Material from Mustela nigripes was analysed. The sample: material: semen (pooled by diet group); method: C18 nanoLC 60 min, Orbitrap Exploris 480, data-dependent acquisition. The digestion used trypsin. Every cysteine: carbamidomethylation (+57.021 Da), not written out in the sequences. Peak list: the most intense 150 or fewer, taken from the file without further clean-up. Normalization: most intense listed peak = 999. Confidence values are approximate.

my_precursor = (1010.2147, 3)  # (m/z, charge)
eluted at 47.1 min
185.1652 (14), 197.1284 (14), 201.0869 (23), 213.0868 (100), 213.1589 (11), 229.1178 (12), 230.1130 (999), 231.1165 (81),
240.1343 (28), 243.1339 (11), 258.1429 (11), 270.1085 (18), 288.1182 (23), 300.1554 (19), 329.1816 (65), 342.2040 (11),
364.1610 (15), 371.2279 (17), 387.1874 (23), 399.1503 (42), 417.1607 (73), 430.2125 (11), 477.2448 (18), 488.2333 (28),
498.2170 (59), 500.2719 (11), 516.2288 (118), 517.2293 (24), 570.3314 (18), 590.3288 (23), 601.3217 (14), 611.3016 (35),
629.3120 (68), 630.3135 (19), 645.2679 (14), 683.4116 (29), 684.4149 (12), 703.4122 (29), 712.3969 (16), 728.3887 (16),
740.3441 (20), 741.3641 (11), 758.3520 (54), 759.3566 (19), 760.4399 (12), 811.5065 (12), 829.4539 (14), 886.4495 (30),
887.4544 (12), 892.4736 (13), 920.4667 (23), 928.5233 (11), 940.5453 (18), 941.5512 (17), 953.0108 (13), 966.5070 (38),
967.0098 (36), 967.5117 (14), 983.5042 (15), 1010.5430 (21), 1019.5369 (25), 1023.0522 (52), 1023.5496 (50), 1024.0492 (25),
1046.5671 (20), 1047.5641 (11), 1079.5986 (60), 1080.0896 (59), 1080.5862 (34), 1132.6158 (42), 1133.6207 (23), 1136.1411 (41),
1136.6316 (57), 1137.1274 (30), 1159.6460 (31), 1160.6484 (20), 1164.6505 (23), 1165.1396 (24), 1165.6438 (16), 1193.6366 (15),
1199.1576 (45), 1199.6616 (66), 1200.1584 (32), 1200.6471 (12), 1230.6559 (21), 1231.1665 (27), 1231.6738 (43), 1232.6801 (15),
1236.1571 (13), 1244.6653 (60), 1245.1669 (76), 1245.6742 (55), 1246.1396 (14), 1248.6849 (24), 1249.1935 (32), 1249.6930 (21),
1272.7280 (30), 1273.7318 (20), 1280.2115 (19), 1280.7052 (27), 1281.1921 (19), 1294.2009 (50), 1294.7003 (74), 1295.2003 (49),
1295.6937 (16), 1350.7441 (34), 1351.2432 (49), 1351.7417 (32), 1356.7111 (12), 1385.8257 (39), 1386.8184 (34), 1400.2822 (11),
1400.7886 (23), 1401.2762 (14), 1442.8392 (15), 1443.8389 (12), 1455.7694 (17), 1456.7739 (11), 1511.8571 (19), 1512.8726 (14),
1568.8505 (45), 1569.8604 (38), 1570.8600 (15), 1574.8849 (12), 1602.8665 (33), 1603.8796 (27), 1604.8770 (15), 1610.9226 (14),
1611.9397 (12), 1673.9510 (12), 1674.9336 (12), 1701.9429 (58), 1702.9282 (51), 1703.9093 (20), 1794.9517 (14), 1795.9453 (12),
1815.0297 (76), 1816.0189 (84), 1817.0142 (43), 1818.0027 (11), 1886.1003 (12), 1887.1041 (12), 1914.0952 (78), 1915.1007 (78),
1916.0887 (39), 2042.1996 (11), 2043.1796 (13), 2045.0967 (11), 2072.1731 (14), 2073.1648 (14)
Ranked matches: {"ESAEVIEKPPIYVLPEHILLGCVIVPN": 0.99}
Mods: only the fixed ones
Formula: C140H226N32O40S
Precursor error: -4.4 ppm
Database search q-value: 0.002
Protein: WAP domain-containing protein (M3Z1Q0)
Protein positions: 9-35
Precursor neutral mass: 3027.622 Da
Specificity: one end was not made by the enzyme
Stretches of unproven order: E1-A3, P10-I11, P15-E16, P26-N27
Explained peaks:
185.17	internal VI-CO
197.13	internal VP
201.09	internal AE
213.09	y2-NH3
213.16	internal VI
229.12	internal EV
230.11	y2
231.12	y2 isotope
240.13	internal EK-H2O
243.13	internal IE
258.14	internal EK
270.11	b3-H2O
288.12	b3
300.16	internal AEV
329.18	y3
342.20	internal EVI
364.16	internal PEH
371.23	internal IEK
387.19	internal SAEV
399.15	b4-H2O
417.16	b4
430.21	internal LGCV
477.24	internal LPEH
488.23	a5
498.22	b5-H2O
516.23	b5
517.23	b5 isotope
570.33	internal PPIYV
590.33	internal PEHIL
601.32	a6
611.30	b6-H2O
629.31	b6
630.31	b6 isotope
683.41	internal PPIYVL
684.41	internal PPIYVL isotope
703.41	internal PEHILL
728.39	b13++
740.34	b7-H2O
741.36	y7-NH3
758.35	b7
759.36	b7 isotope
886.45	b8
887.45	b8 isotope
966.51	b17++
967.01	b17++ isotope
967.51	b17++ 2nd isotope
983.50	b9
1023.05	b18++
1023.55	b18++ isotope
1024.05	b18++ 2nd isotope
1079.60	b19++
1136.14	b20++
1164.65	b21++
1165.64	a11
1193.64	b11
1244.67	b22++
1245.17	b22++ isotope
1245.67	b22++ 2nd isotope
1248.68	y22-NH3++
1249.19	y22-NH3++ isotope
1249.69	y22-NH3++ 2nd isotope
1294.20	b23++
1294.70	b23++ isotope
1295.20	b23++ 2nd isotope
1295.69	b23++ 3rd isotope
1350.74	b24++
1351.24	b24++ isotope
1351.74	b24++ 2nd isotope
1356.71	b12
1400.28	b25++
1400.79	b25++ isotope
1455.77	b13
1456.77	b13 isotope
1568.85	b14
1569.86	b14 isotope
1570.86	b14 2nd isotope
1794.95	b16
1795.95	b16 isotope
2045.10	b18